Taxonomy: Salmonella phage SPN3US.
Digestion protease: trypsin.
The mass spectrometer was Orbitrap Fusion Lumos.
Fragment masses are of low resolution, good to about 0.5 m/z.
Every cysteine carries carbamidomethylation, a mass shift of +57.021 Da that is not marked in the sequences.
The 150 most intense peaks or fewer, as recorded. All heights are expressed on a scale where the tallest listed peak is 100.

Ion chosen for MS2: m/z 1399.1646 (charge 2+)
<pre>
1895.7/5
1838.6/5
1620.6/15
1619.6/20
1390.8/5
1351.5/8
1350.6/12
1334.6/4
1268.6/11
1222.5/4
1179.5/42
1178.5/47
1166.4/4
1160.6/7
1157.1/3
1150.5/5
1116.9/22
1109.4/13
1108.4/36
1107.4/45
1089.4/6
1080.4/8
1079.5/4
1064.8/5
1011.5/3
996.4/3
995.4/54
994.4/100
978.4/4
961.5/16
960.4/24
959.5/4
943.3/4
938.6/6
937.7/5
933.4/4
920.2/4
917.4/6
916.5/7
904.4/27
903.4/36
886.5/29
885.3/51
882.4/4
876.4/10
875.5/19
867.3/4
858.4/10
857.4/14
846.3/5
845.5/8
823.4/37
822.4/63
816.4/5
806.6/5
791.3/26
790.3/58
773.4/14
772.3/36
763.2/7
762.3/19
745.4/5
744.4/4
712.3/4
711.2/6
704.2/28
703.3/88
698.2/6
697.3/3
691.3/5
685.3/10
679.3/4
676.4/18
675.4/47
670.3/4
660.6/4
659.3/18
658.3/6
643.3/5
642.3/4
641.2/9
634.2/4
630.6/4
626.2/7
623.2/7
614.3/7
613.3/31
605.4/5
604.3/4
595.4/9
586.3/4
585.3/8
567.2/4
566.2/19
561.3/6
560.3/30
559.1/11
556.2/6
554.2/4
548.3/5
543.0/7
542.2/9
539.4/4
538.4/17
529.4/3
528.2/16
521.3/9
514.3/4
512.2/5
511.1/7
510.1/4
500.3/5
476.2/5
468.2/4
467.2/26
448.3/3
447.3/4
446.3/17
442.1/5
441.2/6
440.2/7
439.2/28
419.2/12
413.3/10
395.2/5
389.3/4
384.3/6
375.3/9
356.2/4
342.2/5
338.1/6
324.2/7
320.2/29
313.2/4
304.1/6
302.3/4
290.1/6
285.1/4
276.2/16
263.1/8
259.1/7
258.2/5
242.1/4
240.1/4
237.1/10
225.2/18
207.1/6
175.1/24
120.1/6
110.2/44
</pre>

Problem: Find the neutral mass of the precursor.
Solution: 2796.315 Da, from (m/z − 1.00728) × 2.

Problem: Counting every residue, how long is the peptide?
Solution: A total of 26 residues.

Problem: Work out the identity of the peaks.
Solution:
m/z 175.1: y1
m/z 276.2: y2
m/z 375.3: y3
m/z 446.3: y4
m/z 560.3: y5
m/z 659.3: y6
m/z 822.4: y7
m/z 994.4: y9
m/z 1222.5: y11
m/z 1350.6: y12
m/z 1268.6: y24^2
m/z 263.1: b2
m/z 320.2: b3
m/z 467.2: b4
m/z 566.2: b5
m/z 703.3: b6
m/z 790.3: b7
m/z 903.4: b8
m/z 960.4: b9
m/z 1107.4: b10
m/z 1178.5: b11
m/z 258.2: y2-H2O
m/z 259.1: y2-NH3
m/z 542.2: y5-H2O
m/z 548.3: b5-H2O
m/z 685.3: b6-H2O
m/z 772.3: b7-H2O
m/z 885.3: b8-H2O
m/z 1089.4: b10-H2O
m/z 1160.6: b11-H2O
m/z 439.2: a4
m/z 675.4: a6
m/z 762.3: a7
m/z 875.5: a8
m/z 1079.5: a10
m/z 1150.5: a11
m/z 110.2: imm(H)
m/z 447.3: y4 13C
m/z 468.2: b4 13C
m/z 561.3: y5 13C
m/z 567.2: b5 13C
m/z 704.2: b6 13C
m/z 773.4: b7-H2O 13C
m/z 791.3: b7 13C
m/z 823.4: y7 13C
m/z 886.5: b8-H2O 13C
m/z 904.4: b8 13C
m/z 961.5: b9 13C
m/z 995.4: y9 13C
m/z 1108.4: b10 13C
m/z 1179.5: b11 13C
m/z 1351.5: y12 13C

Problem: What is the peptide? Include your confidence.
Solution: FDGFVHSIGFAPGDQLDGDYVNAVTR (near certain)